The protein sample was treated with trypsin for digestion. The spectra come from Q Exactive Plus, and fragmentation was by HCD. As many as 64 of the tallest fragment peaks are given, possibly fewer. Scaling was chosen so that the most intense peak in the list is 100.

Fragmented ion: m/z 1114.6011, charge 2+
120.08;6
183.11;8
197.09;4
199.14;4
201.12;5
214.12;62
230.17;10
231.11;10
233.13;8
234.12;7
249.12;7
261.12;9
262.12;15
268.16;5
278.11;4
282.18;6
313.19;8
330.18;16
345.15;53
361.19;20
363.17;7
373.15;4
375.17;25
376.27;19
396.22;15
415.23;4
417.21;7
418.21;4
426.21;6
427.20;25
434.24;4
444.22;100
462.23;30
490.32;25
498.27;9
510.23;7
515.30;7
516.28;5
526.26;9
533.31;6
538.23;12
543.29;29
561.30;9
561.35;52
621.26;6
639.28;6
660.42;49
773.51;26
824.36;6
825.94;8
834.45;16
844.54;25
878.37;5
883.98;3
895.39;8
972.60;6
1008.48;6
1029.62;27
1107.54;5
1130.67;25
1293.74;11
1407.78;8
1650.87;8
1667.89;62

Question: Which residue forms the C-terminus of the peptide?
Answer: That is lysine (K).

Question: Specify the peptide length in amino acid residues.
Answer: Length: 18 residues.

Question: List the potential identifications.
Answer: VNFTVPYNYTGQAIVANK(tmt) [0.99]

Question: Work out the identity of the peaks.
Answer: imm F 120.08, internal TV-H2O 183.11, b2-NH3 197.09, internal TV 201.12, b2 214.12, tag ion 230.17, internal FT-H2O 231.11, internal PY-CO 233.13, internal NF-CO 234.12, internal FT 249.12, internal PY 261.12, internal NF 262.12, internal YN 278.11, internal QAI 313.19, internal NFT-H2O 345.15, b3 361.19, internal NFT 363.17, internal PYN 375.17, y1 376.27, a4 434.24, b4-H2O 444.22, b4 462.23, y2 490.32, a5 533.31, internal PYNY 538.23, b5-H2O 543.29, b5 561.30, y3 561.35, internal PYNYT 639.28, y4 660.42, y5 773.51, y13-NH3 2+ 825.94, y13 2+ 834.45, y6 844.54, y14 2+ 883.98, y7 972.60, y8 1029.62, y9 1130.67, y10 1293.74, y11 1407.78, y13-NH3 1650.87, y13 1667.89

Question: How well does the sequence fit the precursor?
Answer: The mass error is +1.6 ppm, as the calculated m/z is 1114.5993.

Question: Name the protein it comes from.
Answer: Amino acid ABC transporter substrate-binding protein (DQK91_17565, A0A6P1ZCS0), residues 122 to 139.

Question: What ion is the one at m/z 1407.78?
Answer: What appears at m/z 1407.78 is y11, namely the last 11 residues (NYTGQAIVANK), charge 1+.